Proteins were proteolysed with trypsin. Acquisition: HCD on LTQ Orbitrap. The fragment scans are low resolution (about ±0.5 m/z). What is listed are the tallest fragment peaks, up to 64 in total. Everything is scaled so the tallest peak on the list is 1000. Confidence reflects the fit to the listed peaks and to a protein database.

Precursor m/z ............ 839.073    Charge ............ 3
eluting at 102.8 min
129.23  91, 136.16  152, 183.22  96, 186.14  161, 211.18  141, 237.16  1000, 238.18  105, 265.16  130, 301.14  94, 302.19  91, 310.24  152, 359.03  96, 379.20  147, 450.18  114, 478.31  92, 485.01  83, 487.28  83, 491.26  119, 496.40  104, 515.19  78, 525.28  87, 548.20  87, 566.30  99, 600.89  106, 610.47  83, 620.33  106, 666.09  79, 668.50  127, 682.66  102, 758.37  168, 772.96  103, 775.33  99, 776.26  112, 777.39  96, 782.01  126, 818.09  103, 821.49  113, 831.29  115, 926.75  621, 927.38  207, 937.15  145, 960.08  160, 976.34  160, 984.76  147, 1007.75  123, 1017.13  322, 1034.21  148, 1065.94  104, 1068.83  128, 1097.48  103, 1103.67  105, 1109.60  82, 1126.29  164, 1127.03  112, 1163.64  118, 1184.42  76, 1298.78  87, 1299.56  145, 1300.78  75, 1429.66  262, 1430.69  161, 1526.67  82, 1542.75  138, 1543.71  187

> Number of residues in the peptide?
22 residues in total.

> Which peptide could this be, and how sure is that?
{"TYNADVPLVLMNSFNTDEDTKK": "secure, 99%"}

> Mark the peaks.
136.16	imm(Y)
237.16	a2
265.16	b2
379.20	b3
450.18	b4
491.26	y4
515.19	y13(3+)
548.20	b5-NH3 or y14(3+)
620.33	y5
666.09	b12(2+)
821.49	y14(2+)
926.75	y16(2+)
976.34	y17(2+)
1097.48	y9
1126.29	y20(2+)
1184.42	y10
1298.78	y11
1429.66	y12
1430.69	y12 isotope
1542.75	y13